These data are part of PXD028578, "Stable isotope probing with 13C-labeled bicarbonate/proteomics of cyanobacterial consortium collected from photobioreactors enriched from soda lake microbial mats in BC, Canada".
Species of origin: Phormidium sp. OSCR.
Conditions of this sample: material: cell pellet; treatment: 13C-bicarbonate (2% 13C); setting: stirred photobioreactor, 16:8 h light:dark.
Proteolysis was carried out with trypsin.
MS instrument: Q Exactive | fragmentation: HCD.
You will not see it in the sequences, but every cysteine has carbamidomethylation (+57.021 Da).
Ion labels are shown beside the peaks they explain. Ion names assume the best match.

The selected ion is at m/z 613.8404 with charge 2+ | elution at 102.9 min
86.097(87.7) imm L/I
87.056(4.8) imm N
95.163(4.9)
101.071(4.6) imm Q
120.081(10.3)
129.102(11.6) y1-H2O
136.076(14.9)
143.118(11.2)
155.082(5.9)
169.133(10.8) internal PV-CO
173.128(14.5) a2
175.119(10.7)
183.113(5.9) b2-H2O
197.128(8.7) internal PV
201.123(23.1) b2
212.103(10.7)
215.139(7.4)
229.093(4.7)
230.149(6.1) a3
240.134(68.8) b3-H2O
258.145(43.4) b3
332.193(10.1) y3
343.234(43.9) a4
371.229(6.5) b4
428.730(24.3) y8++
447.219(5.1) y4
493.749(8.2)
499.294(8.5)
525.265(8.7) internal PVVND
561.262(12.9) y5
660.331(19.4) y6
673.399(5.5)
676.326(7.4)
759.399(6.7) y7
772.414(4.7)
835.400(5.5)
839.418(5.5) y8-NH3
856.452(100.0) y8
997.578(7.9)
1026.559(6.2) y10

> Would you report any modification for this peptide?
The answer is no.

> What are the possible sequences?
ISGLPVVNDQGK - high, 99%